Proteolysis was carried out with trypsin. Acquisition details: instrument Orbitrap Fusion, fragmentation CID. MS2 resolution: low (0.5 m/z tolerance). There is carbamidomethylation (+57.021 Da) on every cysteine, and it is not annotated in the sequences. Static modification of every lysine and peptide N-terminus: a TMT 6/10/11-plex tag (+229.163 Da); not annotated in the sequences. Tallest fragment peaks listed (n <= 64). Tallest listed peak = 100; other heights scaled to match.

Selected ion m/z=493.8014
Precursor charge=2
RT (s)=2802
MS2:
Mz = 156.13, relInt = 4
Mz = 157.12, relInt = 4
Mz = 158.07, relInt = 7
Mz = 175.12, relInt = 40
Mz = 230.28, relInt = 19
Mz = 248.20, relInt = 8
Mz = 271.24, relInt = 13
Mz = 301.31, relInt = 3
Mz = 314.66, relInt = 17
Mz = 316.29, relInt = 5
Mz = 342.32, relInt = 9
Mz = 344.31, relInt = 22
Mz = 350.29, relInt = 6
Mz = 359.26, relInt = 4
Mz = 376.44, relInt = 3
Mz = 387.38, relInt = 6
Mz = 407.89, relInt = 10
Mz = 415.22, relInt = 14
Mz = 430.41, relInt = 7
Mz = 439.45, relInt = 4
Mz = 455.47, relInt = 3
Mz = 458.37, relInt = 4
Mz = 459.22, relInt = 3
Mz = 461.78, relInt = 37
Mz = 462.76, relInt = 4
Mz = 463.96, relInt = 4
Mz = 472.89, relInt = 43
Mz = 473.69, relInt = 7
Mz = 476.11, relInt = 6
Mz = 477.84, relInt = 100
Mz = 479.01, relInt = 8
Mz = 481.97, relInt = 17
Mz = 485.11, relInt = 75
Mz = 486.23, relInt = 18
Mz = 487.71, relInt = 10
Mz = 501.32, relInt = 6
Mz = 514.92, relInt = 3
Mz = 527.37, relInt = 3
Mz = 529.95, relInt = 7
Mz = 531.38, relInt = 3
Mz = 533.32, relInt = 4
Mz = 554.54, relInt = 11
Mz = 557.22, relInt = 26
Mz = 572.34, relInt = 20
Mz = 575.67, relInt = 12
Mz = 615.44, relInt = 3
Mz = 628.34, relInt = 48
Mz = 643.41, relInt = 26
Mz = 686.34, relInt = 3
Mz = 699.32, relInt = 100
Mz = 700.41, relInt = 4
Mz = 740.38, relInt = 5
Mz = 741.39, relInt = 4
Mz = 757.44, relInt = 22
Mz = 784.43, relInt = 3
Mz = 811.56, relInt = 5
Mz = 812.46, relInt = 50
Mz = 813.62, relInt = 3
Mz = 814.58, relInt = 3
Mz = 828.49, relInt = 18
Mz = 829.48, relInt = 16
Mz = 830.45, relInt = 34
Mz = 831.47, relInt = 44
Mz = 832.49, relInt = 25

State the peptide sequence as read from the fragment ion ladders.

Charge 2+ and m/z 493.8014 put the neutral mass of the precursor at 985.588 Da.

y ladder (C-terminus first), start = water + proton (19.018):
y1 175.12: +156.10 = R
y3 359.26: +184.14 = a gap consistent with A + L/I, or P + S
y5 501.32: +142.06 = a gap consistent with A + A
y6 572.34: +71.02 = A
y7 643.41: +71.07 = A
Taking the last y ion from MH+ leaves 343.19 = N with the terminal +229.16

Series: b; read from: N-terminus; start: a proton (1.007):
b1 344.31: +343.30 = N with the terminal +229.16
b2 415.22: +70.91 = A
b3 486.23: +71.01 = A
b4 557.22: +70.99 = A
b5 628.34: +71.12 = A
b6 699.32: +70.98 = A
b7 812.46: +113.14 = L/I
How far from the last b ion to MH+ minus water? 156.12 = R

The matching peptide is NAAAAALR; 985.587 Da is its calculated mass. Telling L from I takes more than these masses.

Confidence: firm, 99%
Identified fragments:
* 699.32 = b6+
* 485.11 = parent-H2O++
* 812.46 = b7+
* 628.34 = b5+
* 175.12 = y1+
* 557.22 = b4+
* 643.41 = y7+
* 344.31 = b1+
* 572.34 = y6+
* 486.23 = b3+
* 415.22 = b2+
* 271.24 = y2-NH3+
* 158.07 = y1-NH3+
* 501.32 = y5+
* 387.38 = a2+
* 316.29 = a1+
* 458.37 = a3+
* 700.41 = b6+ isotope
* 359.26 = y3+
* 784.43 = a7+
* 813.62 = b7+ isotope